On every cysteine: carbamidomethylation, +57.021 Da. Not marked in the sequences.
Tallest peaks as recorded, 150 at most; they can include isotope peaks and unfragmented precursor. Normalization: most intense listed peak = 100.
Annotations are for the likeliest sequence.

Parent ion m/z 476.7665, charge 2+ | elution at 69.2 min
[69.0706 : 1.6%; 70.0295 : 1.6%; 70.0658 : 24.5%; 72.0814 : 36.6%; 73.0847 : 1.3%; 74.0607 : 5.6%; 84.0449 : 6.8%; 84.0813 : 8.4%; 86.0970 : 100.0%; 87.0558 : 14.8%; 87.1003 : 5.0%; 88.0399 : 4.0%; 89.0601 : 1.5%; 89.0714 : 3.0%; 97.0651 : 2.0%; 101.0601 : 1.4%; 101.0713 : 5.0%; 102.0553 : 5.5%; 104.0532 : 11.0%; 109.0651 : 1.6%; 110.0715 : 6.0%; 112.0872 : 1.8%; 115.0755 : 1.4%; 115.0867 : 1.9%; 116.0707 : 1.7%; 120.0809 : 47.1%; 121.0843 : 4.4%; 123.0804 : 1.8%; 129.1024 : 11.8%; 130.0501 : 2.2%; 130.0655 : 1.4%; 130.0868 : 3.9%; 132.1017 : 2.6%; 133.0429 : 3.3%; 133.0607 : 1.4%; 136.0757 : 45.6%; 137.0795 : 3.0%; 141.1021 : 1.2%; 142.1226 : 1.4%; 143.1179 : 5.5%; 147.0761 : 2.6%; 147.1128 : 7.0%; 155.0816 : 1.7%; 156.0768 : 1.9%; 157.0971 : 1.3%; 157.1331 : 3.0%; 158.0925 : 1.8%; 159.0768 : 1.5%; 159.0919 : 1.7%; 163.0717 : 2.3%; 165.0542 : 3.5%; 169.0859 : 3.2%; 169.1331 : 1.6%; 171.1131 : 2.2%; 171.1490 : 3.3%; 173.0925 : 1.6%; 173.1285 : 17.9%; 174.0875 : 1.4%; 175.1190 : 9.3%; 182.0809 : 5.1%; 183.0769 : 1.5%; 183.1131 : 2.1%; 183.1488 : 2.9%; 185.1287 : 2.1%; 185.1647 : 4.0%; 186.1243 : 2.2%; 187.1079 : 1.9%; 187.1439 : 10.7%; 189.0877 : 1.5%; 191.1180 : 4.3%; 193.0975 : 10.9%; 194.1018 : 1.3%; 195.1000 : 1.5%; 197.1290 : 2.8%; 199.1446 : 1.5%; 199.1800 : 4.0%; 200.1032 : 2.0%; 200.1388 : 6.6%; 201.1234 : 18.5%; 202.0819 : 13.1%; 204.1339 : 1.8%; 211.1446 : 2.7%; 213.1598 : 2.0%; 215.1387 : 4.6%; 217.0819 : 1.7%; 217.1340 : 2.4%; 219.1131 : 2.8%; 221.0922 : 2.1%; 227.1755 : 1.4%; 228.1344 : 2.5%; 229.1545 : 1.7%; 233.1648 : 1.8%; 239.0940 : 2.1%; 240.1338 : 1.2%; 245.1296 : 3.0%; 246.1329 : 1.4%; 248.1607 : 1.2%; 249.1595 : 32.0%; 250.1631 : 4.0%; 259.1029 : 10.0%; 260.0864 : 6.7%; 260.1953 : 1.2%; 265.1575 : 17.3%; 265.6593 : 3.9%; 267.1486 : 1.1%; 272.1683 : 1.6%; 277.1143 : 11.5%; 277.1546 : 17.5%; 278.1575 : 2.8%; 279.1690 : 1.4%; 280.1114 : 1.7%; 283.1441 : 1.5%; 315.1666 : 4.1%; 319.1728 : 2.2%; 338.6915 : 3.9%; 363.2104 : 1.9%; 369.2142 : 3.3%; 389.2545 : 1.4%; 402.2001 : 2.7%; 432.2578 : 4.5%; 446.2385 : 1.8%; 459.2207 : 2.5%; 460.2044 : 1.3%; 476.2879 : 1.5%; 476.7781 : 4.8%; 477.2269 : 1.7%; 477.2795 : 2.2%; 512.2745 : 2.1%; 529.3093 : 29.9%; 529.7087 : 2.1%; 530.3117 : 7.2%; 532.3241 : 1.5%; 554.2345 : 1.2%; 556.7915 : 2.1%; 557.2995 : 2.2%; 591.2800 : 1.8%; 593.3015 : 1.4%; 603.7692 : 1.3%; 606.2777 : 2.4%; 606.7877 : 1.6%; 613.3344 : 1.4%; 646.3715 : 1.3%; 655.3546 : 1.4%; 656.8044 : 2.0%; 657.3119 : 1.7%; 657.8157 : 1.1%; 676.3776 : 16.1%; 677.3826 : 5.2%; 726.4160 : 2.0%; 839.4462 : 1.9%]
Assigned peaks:
175.1190  y1
319.1728  y3
432.2578  y4
529.3093  y5
265.1575  y5++
676.3776  y6
338.6915  y6++
839.4462  y7
277.1546  b2
158.0925  y1-NH3
249.1595  a2
173.1285  internal-LS-CO
183.1131  internal-LS-H2O
183.1488  internal-PL-CO
201.1234  internal-LS
211.1446  internal-PL
217.1340  internal-FP-CO
245.1296  internal-FP
70.0658  immonium P
86.0970  immonium L/I
112.0872  immonium R-NH3
120.0809  immonium F
136.0757  immonium Y
87.1003  immonium L/I iso1
121.0843  immonium F iso1
137.0795  immonium Y iso1
250.1631  a2 iso1
265.6593  y5++ iso1
278.1575  b2 iso1
530.3117  y5 iso1
677.3826  y6 iso1
Best candidate: LYFPLSGR
Probability correct: 0.99
PTMs: none; Bond coverage: 6 of 7; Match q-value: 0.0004; Measured neutral mass: 951.518 Da; Order not shown by the fragments: S6-G7

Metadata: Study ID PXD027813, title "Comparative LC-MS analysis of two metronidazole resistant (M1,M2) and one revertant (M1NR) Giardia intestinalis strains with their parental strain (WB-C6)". Sample from Giardia lamblia ATCC 50803. Sample conditions: material: trophozoite cells; medium: TYI-S-33; strain: WB-C6; genotype: parental, metronidazole sensitive. enzyme=trypsin. Instrument: Q Exactive Plus (fragmentation by HCD).